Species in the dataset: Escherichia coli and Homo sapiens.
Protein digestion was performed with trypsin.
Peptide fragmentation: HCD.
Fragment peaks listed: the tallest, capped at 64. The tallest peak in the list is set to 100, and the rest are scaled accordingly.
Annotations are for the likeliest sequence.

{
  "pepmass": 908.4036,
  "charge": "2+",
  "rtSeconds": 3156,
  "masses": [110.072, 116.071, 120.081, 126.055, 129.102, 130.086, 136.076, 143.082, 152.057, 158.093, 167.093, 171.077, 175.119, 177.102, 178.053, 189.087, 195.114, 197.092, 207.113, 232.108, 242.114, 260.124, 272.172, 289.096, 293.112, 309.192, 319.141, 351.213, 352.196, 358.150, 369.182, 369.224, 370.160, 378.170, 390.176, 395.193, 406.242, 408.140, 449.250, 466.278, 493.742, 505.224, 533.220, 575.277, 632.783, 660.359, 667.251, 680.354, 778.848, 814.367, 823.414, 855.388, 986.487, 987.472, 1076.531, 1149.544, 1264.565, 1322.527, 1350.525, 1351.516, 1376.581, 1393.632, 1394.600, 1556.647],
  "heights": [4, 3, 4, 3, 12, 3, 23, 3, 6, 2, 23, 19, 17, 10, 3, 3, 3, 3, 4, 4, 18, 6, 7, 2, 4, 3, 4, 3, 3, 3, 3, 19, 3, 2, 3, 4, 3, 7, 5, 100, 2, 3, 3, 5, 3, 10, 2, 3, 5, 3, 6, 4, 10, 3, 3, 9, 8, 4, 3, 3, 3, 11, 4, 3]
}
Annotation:
ion	m/z
y1	175.119
y2	272.172
y3	369.224
y4	466.278
y5	660.359
y6	823.414
y7	986.487
y7(2+)	493.742
y8	1149.544
y8(2+)	575.277
y9	1264.565
y9(2+)	632.783
y10	1393.632
y11(2+)	778.848
y12(2+)	814.367
b2	189.087
b3	260.124
b6	667.251
b10	1350.525
y1-17	158.093
y3-18	351.213
y3-17	352.196
y4-17	449.250
y10-17	1376.581
b2-18	171.077
b3-18	242.114
a10	1322.527
internal-PP	195.114
internal-YE	293.112
internal-YH[Carbamidomethyl]	358.150
internal-YED	408.140
Imm-H	110.072
Imm-Y	136.076
Leading candidate: STAYEDYYYH[Carbamidomethyl]PPPR (90%)
PTMs: carbamidomethylation on H10 | Chemical formula: C84H110N20O26 | Calculated mass: 1814.7900 Da | Error: +1.4 ppm | Matched intensity: 71% | Bond coverage: 12 of 13 | Protein: Heterogeneous nuclear ribonucleoprotein R (HNRNPR, O43390) | Species: Homo sapiens | Observed mass: 1814.793 Da | Order taken from the database: S1-T2